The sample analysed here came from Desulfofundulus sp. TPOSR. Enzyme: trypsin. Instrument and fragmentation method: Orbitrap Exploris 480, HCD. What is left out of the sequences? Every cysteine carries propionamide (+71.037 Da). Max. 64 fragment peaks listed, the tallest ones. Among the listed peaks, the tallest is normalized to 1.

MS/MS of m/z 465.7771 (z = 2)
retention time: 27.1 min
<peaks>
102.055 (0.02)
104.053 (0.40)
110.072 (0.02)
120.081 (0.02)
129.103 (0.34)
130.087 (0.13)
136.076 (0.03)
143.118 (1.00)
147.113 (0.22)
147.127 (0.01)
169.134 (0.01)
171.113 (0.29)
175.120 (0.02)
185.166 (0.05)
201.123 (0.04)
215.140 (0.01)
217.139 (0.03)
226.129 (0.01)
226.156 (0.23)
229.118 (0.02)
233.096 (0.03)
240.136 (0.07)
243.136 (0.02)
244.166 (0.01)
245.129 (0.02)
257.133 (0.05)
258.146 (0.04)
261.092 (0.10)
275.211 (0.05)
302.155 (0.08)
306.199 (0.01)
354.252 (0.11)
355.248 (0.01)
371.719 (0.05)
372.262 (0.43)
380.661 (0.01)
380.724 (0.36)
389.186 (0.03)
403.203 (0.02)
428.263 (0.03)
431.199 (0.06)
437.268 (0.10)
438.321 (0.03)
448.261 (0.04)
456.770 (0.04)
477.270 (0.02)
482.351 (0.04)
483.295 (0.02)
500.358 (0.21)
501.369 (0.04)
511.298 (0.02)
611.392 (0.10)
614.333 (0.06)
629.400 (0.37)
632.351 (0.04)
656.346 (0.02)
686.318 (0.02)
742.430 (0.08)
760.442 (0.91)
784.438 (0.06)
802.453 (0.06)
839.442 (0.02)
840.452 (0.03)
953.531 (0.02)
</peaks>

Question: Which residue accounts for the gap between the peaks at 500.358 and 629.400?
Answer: For a gap of 129.042, the match is glutamate (E), with residue mass 129.043.

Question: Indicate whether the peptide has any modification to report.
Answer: None.

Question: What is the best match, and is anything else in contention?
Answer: GLMEKPKK - 0.99

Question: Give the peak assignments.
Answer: y1 147.113; y2 275.211; y3 372.262; y4 500.358; y5 629.400; y6 760.442; y6(2+) 380.724; y7(2+) 437.268; b2 171.113; b3 302.155; b4 431.199; b6 656.346; b7 784.438; y1-H2O 129.103; y1-NH3 130.087; y3-H2O 354.252; y4-H2O 482.351; y5-H2O 611.392; y5-H2O(2+) 306.199; y6-H2O 742.430; y6-H2O(2+) 371.719; y7-H2O(2+) 428.263; a2 143.118; a4 403.203; parent-H2O(2+) 456.770; int KP 226.156; int ME-CO 233.096; int EK-H2O 240.136; int EK 258.146; int ME 261.092; int MEK 389.186; int EKPK 483.295; imm. E 102.055; imm. M 104.053

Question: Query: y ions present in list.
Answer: y1, y2, y3, y4, y5, y6 and y7.

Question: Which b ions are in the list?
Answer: b2, b3, b4, b6 and b7.

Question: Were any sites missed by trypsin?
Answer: missed=1; after K7.